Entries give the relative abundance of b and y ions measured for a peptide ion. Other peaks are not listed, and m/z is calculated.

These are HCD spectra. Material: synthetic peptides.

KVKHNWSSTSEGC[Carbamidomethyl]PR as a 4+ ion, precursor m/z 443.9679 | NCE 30
136.59[3] <y2++>
175.12[8] <y1>
216.60[3] <y3++>
228.17[2] <b2>
245.12[3] <y4++>
247.17[1] <b4++>
272.17[59] <y2>
353.15[2] <y6++>
356.27[2] <b3>
397.23[2] <b6++>
432.20[15] <y3>
440.74[9] <b7++>
484.26[14] <b8++>
489.22[100] <y4>
493.32[1] <b4>
534.78[23] <b9++>
578.30[20] <b10++>
618.27[29] <y5>
642.82[6] <b11++>
671.33[8] <b12++>
705.30[10] <y6>
793.45[1] <b6>
880.48[1] <b7>
967.51[1] <b8>

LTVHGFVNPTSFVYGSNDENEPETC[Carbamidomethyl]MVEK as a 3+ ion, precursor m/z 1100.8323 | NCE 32
147.11[9] <y1>
276.16[13] <y2>
375.22[11] <y3>
434.74[4] <b8++>
451.27[10] <b4>
497.22[5] <y8++>
506.26[9] <y4>
508.29[5] <b5>
533.79[3] <b10++>
577.30[6] <b11++>
650.84[6] <b12++>
655.36[17] <b6>
666.29[13] <y5>
754.42[23] <b7>
767.34[23] <y6>
868.47[65] <b8>
896.39[4] <y7>
951.38[3] <y16++>
965.52[3] <b9>
993.44[100] <y8>
1066.57[4] <b10>
1122.48[12] <y9>
1153.60[7] <b11>
1236.52[11] <y10>
1300.67[16] <b12>
1365.57[8] <y11>
1399.74[21] <b13>
1480.59[5] <y12>
1562.80[7] <b14>
1594.64[3] <y13>
1681.67[3] <y14>
1738.69[10] <y15>
1901.75[6] <y16>

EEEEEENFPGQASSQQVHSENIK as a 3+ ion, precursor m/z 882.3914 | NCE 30
147.11[4] <y1>
259.09[38] <b2>
260.20[4] <y2>
374.24[6] <y3>
388.14[16] <b3>
503.28[3] <y4>
517.18[7] <b4>
585.30[3] <y10++>
590.31[14] <y5>
628.82[4] <y11++>
646.22[3] <b5>
664.33[6] <y12++>
727.37[19] <y6>
728.36[8] <y13++>
756.87[10] <y14++>
775.26[2] <b6>
805.40[100] <y15++>
826.44[8] <y7>
878.93[17] <y16++>
889.31[2] <b7>
935.96[5] <y17++>
954.50[4] <y8>
1000.48[4] <y18++>
1036.37[3] <b8>
1065.00[4] <y19++>
1082.56[4] <y9>
1129.52[2] <y20++>
1169.59[5] <y10>
1256.62[11] <y11>
1327.66[7] <y12>
1455.72[1] <y13>
1512.74[3] <y14>
1609.79[8] <y15>

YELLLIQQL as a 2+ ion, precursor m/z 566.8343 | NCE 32
132.10[27] <y1>
260.16[29] <y2>
293.11[90] <b2>
388.22[11] <y3>
406.20[100] <b3>
519.28[79] <b4>
632.37[58] <b5>
745.45[10] <b6>